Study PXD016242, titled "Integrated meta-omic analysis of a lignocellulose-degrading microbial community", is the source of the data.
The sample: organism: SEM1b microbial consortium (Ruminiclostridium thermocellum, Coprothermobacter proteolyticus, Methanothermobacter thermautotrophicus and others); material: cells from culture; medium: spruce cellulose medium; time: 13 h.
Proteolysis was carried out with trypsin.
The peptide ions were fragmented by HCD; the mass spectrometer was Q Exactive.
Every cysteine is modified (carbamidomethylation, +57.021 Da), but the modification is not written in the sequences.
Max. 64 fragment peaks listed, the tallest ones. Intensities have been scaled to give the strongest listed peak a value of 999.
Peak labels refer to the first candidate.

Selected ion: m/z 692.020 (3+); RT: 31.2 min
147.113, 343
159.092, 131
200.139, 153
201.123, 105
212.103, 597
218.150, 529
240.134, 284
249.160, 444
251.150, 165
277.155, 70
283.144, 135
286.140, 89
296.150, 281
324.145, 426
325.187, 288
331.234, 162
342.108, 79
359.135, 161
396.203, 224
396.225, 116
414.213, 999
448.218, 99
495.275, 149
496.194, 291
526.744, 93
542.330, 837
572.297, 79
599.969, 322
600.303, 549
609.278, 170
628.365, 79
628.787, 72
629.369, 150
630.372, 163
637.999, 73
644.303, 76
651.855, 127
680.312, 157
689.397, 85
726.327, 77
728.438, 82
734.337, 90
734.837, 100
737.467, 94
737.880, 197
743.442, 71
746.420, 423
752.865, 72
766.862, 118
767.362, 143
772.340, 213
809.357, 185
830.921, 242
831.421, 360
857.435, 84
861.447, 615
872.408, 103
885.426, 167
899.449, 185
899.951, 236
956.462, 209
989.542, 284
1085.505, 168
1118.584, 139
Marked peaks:
| m/z | ion |
|---|---|
| 147.113 | y1 |
| 218.150 | y2 |
| 331.234 | y3 |
| 542.330 | y5 |
| 689.397 | y6 |
| 746.420 | y7 |
| 861.447 | y8 |
| 989.542 | y9 |
| 495.275 | y9++ |
| 1118.584 | y10 |
| 651.855 | y12++ |
| 737.880 | y14++ |
| 830.921 | y15++ |
| 899.449 | y16++ |
| 599.969 | y16+++ |
| 277.155 | b2 |
| 414.213 | b3 |
| 772.340 | b6 |
| 885.426 | b7 |
| 956.462 | b8 |
| 1085.505 | b9 |
| 766.862 | b13++ |
| 872.408 | b15++ |
| 200.139 | y2-H2O |
| 201.123 | y2-NH3 |
| 396.203 | b3-H2O |
| 249.160 | a2 |
| 857.435 | a7 |
| 212.103 | internal PN |
| 251.150 | internal LH |
| 286.140 | internal GDL |
| 296.150 | internal HW-CO |
| 324.145 | internal HW |
| 325.187 | internal PNI |
| 359.135 | internal WGD |
| 396.225 | internal PNIA |
| 448.218 | internal KDGF |
| 496.194 | internal HWGD |
| 159.092 | imm W |
| 600.303 | y16+++ 13C |
| 767.362 | b13++ 13C |
| 831.421 | y15++ 13C |
| 899.951 | y16++ 13C |
Best hit: YLHWGDLAEKDGFPNIAK
P(correct): 99%
Next best: none in contention
Mods: none
Calculated mass: 2073.0320 Da
Explained intensity: 83%
Bonds covered: 14 of 17
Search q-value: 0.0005
Order taken from the database: Y1-L2, G5-D6, P14-N15